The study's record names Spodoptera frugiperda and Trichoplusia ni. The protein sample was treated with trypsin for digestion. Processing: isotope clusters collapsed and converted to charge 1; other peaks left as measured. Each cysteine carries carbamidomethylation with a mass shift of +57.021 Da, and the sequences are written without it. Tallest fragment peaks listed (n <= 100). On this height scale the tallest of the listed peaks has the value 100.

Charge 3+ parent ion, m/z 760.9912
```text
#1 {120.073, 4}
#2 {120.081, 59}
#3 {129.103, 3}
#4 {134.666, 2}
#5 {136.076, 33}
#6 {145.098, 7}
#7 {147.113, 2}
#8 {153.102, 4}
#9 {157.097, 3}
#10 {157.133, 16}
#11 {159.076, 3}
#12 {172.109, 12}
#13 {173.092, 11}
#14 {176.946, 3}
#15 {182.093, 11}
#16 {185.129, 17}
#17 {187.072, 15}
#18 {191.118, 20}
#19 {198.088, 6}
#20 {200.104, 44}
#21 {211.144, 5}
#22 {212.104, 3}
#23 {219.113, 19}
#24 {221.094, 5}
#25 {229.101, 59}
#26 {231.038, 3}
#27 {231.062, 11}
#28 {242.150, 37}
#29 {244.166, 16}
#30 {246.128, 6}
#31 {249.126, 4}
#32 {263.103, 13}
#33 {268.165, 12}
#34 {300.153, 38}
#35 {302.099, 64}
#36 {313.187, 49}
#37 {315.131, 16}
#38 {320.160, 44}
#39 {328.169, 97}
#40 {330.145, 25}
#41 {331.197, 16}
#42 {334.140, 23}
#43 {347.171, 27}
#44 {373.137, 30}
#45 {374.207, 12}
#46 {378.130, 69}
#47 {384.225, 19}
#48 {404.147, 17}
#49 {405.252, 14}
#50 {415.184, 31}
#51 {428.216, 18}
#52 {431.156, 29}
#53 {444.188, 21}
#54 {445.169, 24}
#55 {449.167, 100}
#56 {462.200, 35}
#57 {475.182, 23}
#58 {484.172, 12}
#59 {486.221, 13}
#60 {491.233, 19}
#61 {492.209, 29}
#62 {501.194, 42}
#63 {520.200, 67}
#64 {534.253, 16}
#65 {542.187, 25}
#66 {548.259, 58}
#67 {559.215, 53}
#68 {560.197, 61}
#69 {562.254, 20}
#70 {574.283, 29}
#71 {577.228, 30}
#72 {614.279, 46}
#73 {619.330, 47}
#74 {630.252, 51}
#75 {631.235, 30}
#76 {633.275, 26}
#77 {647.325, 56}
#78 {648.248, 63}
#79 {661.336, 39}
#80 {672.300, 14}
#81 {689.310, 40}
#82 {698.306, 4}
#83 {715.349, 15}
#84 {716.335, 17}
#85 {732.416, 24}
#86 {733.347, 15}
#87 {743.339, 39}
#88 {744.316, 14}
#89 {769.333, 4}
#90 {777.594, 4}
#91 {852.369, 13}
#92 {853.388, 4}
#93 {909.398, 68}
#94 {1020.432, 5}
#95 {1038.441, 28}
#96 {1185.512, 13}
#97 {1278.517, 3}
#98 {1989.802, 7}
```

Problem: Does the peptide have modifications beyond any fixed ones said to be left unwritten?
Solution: No, nothing to report.

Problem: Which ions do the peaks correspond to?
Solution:
y1: 147.113
y2: 244.166
y3: 331.197
y6: 574.283
y7: 689.310
y8: 852.369
y9: 909.398
y10: 1038.441
y11: 1185.512
b2: 173.092
y1-H2O: 129.103
y3-H2O: 313.187
y3-H2O++: 157.097
y4-H2O: 428.216
y10-H2O: 1020.432
a2: 145.098
immonium F: 120.081
immonium Y: 136.076

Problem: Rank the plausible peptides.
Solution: TAYSYFYEAFEGYDGADSPK, almost certain

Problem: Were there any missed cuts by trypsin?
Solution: None were missed.

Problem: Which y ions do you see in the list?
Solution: y1, y2, y3, y6, y7, y8, y9, y10 and y11.

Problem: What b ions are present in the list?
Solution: b2.